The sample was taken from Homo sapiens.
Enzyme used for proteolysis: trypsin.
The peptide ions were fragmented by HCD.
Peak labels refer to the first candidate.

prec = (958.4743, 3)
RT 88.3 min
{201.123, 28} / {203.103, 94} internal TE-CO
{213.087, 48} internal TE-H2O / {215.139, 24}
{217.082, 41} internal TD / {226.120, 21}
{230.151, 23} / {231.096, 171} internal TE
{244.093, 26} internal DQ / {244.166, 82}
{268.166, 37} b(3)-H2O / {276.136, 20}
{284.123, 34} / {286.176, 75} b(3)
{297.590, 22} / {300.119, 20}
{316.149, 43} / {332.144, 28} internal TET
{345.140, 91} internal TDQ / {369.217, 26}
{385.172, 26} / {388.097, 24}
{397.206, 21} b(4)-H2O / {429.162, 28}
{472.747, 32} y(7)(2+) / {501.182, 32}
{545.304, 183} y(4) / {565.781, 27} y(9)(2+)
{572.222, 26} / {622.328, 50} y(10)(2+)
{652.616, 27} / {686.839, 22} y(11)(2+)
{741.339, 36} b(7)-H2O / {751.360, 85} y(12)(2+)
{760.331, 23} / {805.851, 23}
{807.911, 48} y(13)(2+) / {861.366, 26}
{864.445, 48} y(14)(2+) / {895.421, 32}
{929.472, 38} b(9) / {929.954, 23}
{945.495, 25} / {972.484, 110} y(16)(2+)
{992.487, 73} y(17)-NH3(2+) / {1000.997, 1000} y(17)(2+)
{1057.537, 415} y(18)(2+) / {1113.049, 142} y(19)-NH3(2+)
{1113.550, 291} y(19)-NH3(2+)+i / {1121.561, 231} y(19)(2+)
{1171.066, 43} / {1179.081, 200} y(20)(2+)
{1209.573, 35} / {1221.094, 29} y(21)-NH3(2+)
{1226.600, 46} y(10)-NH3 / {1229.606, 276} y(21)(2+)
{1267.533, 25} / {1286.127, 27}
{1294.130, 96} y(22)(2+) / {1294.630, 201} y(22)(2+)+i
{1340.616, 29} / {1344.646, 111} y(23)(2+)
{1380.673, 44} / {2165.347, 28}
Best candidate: IATETDQIGSEIIEELGEQRDQLER via the M+1 peak
Posterior probability: 0.90
PTMs: none
Chemical formula: C119H198N34O48
Calculated monoisotopic mass: 2871.4098 Da
Matched intensity: 83%
Measured neutral mass: 2872.401 Da (M+1 peak)